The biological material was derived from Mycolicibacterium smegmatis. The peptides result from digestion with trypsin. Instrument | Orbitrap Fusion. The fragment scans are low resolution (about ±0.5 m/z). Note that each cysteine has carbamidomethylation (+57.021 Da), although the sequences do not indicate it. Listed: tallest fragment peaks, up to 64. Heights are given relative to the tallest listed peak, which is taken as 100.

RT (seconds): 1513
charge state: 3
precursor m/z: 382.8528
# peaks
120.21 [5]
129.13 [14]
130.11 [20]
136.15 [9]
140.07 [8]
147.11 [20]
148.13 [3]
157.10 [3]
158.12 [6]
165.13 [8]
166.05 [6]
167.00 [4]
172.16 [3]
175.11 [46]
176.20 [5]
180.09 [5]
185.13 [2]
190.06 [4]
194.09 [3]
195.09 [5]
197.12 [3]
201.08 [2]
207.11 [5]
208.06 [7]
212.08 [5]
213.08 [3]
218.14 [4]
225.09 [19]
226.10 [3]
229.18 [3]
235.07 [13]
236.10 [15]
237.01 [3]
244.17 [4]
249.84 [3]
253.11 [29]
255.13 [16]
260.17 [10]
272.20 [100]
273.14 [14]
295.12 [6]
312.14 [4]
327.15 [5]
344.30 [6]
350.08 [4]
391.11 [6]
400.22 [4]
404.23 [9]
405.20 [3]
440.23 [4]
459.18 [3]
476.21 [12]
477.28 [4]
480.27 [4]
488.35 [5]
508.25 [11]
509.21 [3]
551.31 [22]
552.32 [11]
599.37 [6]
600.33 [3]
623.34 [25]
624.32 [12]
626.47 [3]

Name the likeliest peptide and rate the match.
DHFFGRDPR (very strong)

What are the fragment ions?
272.20: y2; 175.11: y1; 253.11: b2; 225.09: a2; 255.13: y2-NH3; 235.07: b2-H2O; 120.21: imm(F); 400.22: b3

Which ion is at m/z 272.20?
The peak at m/z 272.20 comes from y2, that is, the last 2 residues (PR), charge 1+.

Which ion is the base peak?
m/z 272.20 is due to y2, that is, the last 2 residues (PR), charge 1+.

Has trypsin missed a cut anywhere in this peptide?
Cleavage was missed after R6, for a total of 1.